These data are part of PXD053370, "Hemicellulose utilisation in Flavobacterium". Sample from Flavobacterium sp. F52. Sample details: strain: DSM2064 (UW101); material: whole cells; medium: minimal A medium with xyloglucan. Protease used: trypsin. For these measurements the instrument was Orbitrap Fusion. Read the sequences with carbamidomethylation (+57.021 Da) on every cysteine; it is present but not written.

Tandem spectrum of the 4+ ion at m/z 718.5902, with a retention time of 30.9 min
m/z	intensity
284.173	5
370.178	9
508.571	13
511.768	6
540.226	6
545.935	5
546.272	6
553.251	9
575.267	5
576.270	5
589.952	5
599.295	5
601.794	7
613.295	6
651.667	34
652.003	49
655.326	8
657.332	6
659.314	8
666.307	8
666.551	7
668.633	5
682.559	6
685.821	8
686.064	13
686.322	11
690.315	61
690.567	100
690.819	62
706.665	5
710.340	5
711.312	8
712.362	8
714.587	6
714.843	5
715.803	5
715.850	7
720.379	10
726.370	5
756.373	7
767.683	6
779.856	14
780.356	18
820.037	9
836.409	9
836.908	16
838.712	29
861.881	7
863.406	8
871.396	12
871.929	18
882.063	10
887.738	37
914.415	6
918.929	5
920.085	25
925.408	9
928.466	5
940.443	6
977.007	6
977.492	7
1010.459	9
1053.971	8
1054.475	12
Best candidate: LPFGGVGHSGIGAYHGQMSFDTFSHHK (prob. 99%)
Monoisotopic mass: 2870.3347 Da
Error: -1.1 ppm
Explained intensity: 57%
Precursor neutral mass: 2870.332 Da
Identified fragments:
284.173	5	y2
370.178	9	y6-NH3^2
508.571	13	none
511.768	6	b11^2
540.226	6	none
545.935	5	b17^3
546.272	6	b17^3 iso1
553.251	9	y9^2
575.267	5	none
576.270	5	none
589.952	5	none
599.295	5	none
601.794	7	none
613.295	6	none
651.667	34	none
652.003	49	none
655.326	8	y5
657.332	6	b14^2
659.314	8	none
666.307	8	none
666.551	7	none
668.633	5	none
682.559	6	none
685.821	8	none
686.064	13	none
686.322	11	none
690.315	61	y26^4
690.567	100	y26^4 iso1
690.819	62	y26^4 iso2
706.665	5	none
710.340	5	none
711.312	8	y12^2
712.362	8	none
714.587	6	none
714.843	5	none
715.803	5	none
715.850	7	none
720.379	10	none
726.370	5	none
756.373	7	y6
767.683	6	y21^3
779.856	14	y13^2
780.356	18	y13^2 iso1
820.037	9	none
836.409	9	none
836.908	16	none
838.712	29	y24^3
861.881	7	none
863.406	8	b25^3
871.396	12	y7
871.929	18	none
882.063	10	none
887.738	37	y25^3
914.415	6	none
918.929	5	b19-NH3^2
920.085	25	y26^3
925.408	9	y16^2
928.466	5	none
940.443	6	none
977.007	6	none
977.492	7	none
1010.459	9	y18^2
1053.971	8	y19^2
1054.475	12	y19^2 iso1